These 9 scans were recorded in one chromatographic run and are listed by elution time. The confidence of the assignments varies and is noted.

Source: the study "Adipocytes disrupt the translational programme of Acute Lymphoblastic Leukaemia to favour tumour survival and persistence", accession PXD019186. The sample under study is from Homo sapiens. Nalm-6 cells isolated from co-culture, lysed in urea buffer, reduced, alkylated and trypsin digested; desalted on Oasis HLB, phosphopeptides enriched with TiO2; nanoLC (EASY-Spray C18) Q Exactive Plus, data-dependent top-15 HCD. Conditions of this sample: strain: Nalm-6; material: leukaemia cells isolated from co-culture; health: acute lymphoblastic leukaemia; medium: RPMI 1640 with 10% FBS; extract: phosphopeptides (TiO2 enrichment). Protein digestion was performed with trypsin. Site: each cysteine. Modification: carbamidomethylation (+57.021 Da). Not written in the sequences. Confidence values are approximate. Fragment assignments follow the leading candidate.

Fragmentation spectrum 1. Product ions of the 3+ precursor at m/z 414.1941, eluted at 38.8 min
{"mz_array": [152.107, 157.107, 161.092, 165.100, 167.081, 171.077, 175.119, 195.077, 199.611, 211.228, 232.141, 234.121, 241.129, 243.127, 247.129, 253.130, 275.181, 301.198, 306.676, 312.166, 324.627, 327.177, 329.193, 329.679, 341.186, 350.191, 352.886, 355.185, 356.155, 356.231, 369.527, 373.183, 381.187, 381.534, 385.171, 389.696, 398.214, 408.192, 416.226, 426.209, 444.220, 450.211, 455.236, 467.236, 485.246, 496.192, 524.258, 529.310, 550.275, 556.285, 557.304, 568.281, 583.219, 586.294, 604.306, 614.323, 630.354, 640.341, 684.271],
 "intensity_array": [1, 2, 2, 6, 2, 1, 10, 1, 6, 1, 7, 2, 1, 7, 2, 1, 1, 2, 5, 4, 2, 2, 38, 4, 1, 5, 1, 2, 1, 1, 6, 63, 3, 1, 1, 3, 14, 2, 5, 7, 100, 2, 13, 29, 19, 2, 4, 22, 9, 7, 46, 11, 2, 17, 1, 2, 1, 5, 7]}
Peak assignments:
175.119: y1 +R
232.141: y2 +G
329.193: y3 +P
165.100: y3 2+
496.192: y4 +S(+79.97)
583.219: y5 +S
684.271: y6 +T
373.183: b3 +RTD
444.220: b4 +A
557.304: b5 +L
329.679: b6 2+ +T
157.107: y1-H2O
312.166: y3-NH3
398.214: y4-H3PO4
199.611: y4-H3PO4 2+
485.246: y5-H3PO4
243.127: y5-H3PO4 2+
586.294: y6-H3PO4
350.191: y7-H3PO4 2+
241.129: b2-NH3
356.155: b3-NH3
426.209: b4-H2O
640.341: b6-H2O
416.226: a4
529.310: a5
381.534: precursor-H3PO4 3+
408.192: precursor-H2O 3+
Top hit: RTDALTSS(+79.97)PGR - probable, 95%; RTDALTS(+79.97)SPGR - unlikely, 5%
Positional isomers that this scan does not fully resolve.
Mass error: -0.3 ppm | From protein: DNA replication licensing factor MCM2 (MCM2, P49736) | Protein's organism: Homo sapiens | Residues whose order the peaks leave open: R1-D3

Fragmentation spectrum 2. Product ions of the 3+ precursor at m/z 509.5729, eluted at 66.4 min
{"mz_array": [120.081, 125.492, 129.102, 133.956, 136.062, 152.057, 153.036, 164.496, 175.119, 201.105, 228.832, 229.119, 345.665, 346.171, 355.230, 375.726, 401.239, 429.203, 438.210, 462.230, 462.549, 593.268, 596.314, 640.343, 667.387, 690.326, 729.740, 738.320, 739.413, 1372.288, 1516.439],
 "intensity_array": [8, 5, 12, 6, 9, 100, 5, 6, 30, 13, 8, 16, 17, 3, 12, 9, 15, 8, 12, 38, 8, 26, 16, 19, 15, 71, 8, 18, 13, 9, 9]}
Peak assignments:
175.119: y1 +R
462.230: y4 +ATD
593.268: y5 +M
690.326: y6 +P
345.665: y6 2+
738.320: b6
640.343: b6-H3PO4
739.413: b7-H3PO4
229.119: int(EV)
Top hit: RLTS(+79.97)AEVPMATDR - possible, 55%; RLT(+79.97)SAEVPMATDR - unlikely, 35%
Positional isomers that this scan does not fully resolve.
From protein: Rho family-interacting cell polarization regulator 2 (RIPOR2, Q9Y4F9) | Protein's organism: Homo sapiens

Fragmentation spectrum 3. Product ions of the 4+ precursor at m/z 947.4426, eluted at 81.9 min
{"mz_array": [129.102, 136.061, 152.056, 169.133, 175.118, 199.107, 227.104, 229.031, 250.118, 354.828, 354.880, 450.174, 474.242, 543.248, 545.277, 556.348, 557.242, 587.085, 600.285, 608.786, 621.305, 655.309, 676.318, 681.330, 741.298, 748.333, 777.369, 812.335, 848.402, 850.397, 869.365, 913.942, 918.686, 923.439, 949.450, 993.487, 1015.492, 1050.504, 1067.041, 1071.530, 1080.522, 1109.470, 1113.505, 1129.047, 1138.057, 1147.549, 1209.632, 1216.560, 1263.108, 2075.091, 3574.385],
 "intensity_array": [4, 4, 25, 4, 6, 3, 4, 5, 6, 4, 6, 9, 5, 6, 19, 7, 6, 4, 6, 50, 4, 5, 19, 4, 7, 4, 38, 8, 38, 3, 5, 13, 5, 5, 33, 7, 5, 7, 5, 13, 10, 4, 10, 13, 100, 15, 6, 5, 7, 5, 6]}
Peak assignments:
175.118: y1 +R
474.242: y4 +NAN
545.277: y5 +A
676.318: y6 +M
777.369: y7 +T
848.402: y8 +A
949.450: y9 +T
1050.504: y10 +T
1147.549: y11 +P
450.174: b4
741.298: b7 +PGH
812.335: b8 +A
869.365: b9 +G
1113.505: b11 +PF
557.242: b11 2+
655.309: b13 2+ +PV
923.439: b18 2+
1138.057: b22 2+
1216.560: y12-H3PO4
608.786: y12-H3PO4 2+
1015.492: b20-H2O 2+
1129.047: b22-H2O 2+
199.107: int(PT)
Top hit: (-17.03)-QHSNPGHAGPFPVVSVHNTTINPTS(+79.97)PTTATMANANR - probable, 90%
Mass error: +1.1 ppm | From protein: E3 ubiquitin-protein ligase TRIM33 (TRIM33, Q9UPN9) | Protein's organism: Homo sapiens | Residues whose order the peaks leave open: Q1-N4, P5-H7, P10-F11, P12-V13, V14-N18, T19-N22, P23-S25, N33-N35

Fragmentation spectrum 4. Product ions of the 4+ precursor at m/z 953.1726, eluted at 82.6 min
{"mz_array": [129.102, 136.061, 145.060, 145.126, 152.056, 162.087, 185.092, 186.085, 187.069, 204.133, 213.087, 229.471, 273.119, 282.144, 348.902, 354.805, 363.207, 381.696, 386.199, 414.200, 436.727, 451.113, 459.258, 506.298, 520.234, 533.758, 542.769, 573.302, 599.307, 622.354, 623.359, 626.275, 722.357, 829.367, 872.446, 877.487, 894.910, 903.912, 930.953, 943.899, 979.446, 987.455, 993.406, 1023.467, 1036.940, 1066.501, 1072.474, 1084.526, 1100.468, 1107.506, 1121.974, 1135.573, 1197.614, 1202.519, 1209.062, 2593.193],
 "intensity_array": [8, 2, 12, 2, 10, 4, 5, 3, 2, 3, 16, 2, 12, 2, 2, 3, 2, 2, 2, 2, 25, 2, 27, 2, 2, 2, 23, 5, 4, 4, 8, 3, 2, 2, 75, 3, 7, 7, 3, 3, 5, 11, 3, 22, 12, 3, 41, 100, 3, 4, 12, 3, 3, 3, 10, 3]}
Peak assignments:
204.133: y2 +GK
459.258: y5 +PSA
573.302: y6 +N
872.446: y9 +PTT
436.727: y9 2+
1084.526: y11 +PD
542.769: y11 2+
1197.614: y12 +L
599.307: y12 2+
506.298: b4
877.487: b7 +ENK
1135.573: b9 +EE
129.102: y1-H2O
1066.501: y11-H2O
533.758: y11-H2O 2+
943.899: b16-H3PO4 2+
1036.940: b18-H3PO4 2+
1072.474: b19-H3PO4 2+
1121.974: b20-H3PO4 2+
145.060: int(SG)
185.092: int(PS)
213.087: int(PD)
273.119: int(SGQ)
414.200: int(PTTN)
626.275: int(PDPTTN)
Top hit: KYTLENKEEGS(+79.97)LS(+79.97)DTEADAVSGQLPDPTTNPSAGK - possible, 45%; KYTLENKEEGS(+79.97)LSDT(+79.97)EADAVSGQLPDPTTNPSAGK - unlikely, 20%; KYTLENKEEGSLS(+79.97)DT(+79.97)EADAVSGQLPDPTTNPSAGK - unlikely, 15%
Positional isomers that this scan does not fully resolve.

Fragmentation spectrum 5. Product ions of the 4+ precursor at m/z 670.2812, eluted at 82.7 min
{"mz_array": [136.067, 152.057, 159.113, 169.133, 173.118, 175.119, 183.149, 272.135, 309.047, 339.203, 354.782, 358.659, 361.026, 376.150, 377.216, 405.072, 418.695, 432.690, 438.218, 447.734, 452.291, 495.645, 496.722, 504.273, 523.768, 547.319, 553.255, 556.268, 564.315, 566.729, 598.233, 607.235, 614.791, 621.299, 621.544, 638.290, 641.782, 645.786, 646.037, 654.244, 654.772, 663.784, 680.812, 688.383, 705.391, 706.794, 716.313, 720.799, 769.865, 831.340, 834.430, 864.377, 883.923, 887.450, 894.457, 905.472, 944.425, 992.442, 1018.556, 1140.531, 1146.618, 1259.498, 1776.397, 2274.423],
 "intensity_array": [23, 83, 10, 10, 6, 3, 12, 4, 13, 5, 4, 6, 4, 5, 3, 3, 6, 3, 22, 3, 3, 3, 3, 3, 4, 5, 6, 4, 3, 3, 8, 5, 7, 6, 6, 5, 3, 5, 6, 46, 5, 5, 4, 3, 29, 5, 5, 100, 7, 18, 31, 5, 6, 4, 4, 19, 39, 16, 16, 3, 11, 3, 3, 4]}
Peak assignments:
175.119: y1 +R
272.135: b2 +RD
376.150: b9 3+
607.235: b10 2+ +S
663.784: b11 2+ +L
720.799: b12 2+ +N
438.218: y4-H3PO4
553.255: y5-H3PO4
716.313: y6-H3PO4
358.659: y6-H3PO4 2+
831.340: y7-H3PO4
944.425: y8-H3PO4
598.233: b10-H2O 2+
614.791: b11-H3PO4 2+
654.772: b11-H2O 2+
769.865: b14-H3PO4 2+
883.923: b16-H3PO4 2+
645.786: precursor-H3PO4 4+
646.037: precursor-H3PO4 4+ isotope
Top hit: RDS(+79.97)FDDRGPSLNPVLDYDHGS(+79.97)R - likely, 70%; RDSFDDRGPS(+79.97)LNPVLDYDHGS(+79.97)R - unlikely, 25%
Positional isomers that this scan does not fully resolve.
From protein: Matrin-3 (MATR3, P43243) | Protein's organism: Homo sapiens

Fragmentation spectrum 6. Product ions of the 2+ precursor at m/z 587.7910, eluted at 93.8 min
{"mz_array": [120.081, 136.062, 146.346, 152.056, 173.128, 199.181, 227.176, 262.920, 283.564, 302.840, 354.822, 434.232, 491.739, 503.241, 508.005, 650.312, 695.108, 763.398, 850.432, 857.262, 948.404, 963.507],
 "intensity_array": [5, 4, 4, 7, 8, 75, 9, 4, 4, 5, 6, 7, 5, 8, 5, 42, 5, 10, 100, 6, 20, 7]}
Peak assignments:
434.232: y4
948.404: y8
227.176: b2 +II
503.241: y5-H3PO4
650.312: y6-H3PO4
763.398: y7-H3PO4
850.432: y8-H3PO4
963.507: y9-H3PO4
199.181: a2
120.081: imm(F)
Top hit: IISIFS(+79.97)GTEK - likely, 80%; IISIFSGT(+79.97)EK - unlikely, 15%
Positional isomers that this scan does not fully resolve.
From protein: Serine/threonine-protein kinase PAK 2 (PAK2, Q13177) | Protein's organism: Homo sapiens

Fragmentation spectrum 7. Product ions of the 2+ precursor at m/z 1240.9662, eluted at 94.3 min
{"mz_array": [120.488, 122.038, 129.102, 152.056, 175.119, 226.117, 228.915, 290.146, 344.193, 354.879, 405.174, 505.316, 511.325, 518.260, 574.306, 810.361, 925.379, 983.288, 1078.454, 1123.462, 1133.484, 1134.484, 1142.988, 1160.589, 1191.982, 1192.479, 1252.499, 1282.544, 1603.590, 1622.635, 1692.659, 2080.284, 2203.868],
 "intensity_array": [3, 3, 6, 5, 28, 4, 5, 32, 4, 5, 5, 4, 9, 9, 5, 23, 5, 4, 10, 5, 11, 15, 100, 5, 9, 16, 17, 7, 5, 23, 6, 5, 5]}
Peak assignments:
175.119: y1 +R
290.146: y2 +D
405.174: y3 +D
518.260: y4 +I
810.361: y6 +YE
925.379: y7 +D
344.193: b3 +KNT
1123.462: y9-H3PO4
1252.499: y10-H3PO4
226.117: b2-NH3
574.306: b5-H3PO4
1191.982: precursor-H3PO4 2+
1192.479: precursor-H3PO4 2+ isotope
Top hit: KNTFT(+79.97)AWSDEES(+79.97)DYEIDDR - possible, 50%; KNTFTAWS(+79.97)DEES(+79.97)DYEIDDR - possible, 40%
Positional isomers that this scan does not fully resolve.
From protein: La-related protein 1 (LARP1, Q6PKG0) | Protein's organism: Homo sapiens

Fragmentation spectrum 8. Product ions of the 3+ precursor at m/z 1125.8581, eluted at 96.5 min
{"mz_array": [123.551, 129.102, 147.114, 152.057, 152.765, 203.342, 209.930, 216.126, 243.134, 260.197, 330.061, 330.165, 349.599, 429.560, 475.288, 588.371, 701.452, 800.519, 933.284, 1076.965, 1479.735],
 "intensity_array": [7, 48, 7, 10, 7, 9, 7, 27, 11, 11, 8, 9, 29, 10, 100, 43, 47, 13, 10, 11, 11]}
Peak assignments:
147.114: y1 +K
260.197: y2 +L
475.288: y4 +SQ
588.371: y5 +I
701.452: y6 +L
800.519: y7 +V
243.134: b2 +LE
330.165: b3 +S
129.102: y1-H2O
Top hit: LESKPSNGDSSSINQSADS(+79.97)GGTDNFVLISQLK - unlikely, 15%; LESKPSNGDSSSINQS(+79.97)ADSGGTDNFVLISQLK - unlikely, 10%; LESKPS(+79.97)NGDSSSINQSADSGGTDNFVLISQLK - unlikely, 10%; LESKPSNGDS(+79.97)SSINQSADSGGTDNFVLISQLK - unlikely, 10%
Positional isomers that this scan does not fully resolve.

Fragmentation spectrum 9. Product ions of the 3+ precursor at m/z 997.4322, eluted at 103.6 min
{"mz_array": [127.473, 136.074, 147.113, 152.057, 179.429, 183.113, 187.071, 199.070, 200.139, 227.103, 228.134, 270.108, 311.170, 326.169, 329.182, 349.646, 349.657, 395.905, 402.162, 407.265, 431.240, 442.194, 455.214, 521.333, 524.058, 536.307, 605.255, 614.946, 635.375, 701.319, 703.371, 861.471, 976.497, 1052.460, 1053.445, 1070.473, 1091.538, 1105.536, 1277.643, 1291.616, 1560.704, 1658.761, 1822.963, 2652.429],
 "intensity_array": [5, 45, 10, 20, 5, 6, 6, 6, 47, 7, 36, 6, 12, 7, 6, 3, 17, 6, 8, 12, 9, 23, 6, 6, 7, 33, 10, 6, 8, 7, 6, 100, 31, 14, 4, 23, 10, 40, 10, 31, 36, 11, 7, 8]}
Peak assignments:
147.113: y1 +K
407.265: y3 +FL
536.307: y4 +E
635.375: y5 +V
861.471: y7 +PE
431.240: y7 2+
976.497: y8 +D
1105.536: y9 +E
228.134: b2 +NL
329.182: b3 +T
1070.473: b10
1560.704: y14-H3PO4
311.170: b3-H2O
1052.460: b10-H2O
1053.445: b10-NH3
200.139: a2
187.071: int(EG)
227.103: int(PE)
326.169: int(PEV)
402.162: int(TAND)
442.194: int(PSQE)
455.214: int(PEVE)
605.255: int(PSQEY)
136.074: imm(Y)
Top hit: NLTANDPSQEYVAS(+79.97)EGEEDPEVEFLK - confident, 98%
Mass error: -0.2 ppm | From protein: Corepressor interacting with RBPJ 1 (CIR1, Q86X95) | Protein's organism: Homo sapiens | Residues whose order the peaks leave open: N1-L2, A4-E10, Y11-E17, P20-E21, F24-L25